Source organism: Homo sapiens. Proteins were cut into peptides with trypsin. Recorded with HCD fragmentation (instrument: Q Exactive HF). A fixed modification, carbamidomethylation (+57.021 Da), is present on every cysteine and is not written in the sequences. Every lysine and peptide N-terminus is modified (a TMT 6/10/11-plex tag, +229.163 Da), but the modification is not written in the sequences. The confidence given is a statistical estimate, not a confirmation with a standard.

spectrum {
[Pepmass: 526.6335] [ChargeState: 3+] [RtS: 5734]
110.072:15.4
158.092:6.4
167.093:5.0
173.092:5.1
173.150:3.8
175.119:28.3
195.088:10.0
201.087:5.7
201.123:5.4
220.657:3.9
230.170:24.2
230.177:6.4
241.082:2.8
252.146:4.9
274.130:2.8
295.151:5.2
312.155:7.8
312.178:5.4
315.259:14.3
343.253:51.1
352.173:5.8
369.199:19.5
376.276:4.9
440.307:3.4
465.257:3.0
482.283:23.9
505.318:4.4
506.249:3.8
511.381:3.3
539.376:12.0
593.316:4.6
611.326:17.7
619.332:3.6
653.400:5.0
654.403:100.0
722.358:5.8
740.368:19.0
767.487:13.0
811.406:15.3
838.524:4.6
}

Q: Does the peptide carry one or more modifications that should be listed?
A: Modifications to report: none.

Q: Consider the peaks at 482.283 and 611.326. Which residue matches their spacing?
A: The spacing comes out at 129.043. That corresponds to glutamate (E), residue mass 129.043.

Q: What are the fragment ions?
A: 110.07 -> Imm-H | 158.09 -> y1-NH3 | 167.09 -> int(GH-CO) | 173.09 -> int(AE-CO) | 175.12 -> y1 | 195.09 -> int(GH) | 201.09 -> int(AE) | 230.17 -> whole tag | 295.15 -> y2-NH3 | 312.16 -> int(PVD) | 312.18 -> y2 | 315.26 -> a1 | 343.25 -> b1 | 352.17 -> y3-NH3 | 369.20 -> y3 | 440.31 -> b2 | 465.26 -> y4-NH3 | 482.28 -> y4 | 511.38 -> a3 | 539.38 -> b3 | 593.32 -> y5-H2O | 611.33 -> y5 | 654.40 -> b4 | 722.36 -> y6-H2O | 740.37 -> y6 | 767.49 -> b5 | 811.41 -> y7 | 838.52 -> b6

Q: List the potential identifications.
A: LPVDLAEELGHR 99%

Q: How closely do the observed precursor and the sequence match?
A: Against the calculated m/z of 526.6331, the error is +0.7 ppm.

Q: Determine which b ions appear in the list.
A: b1, b2, b3, b4, b5 and b6.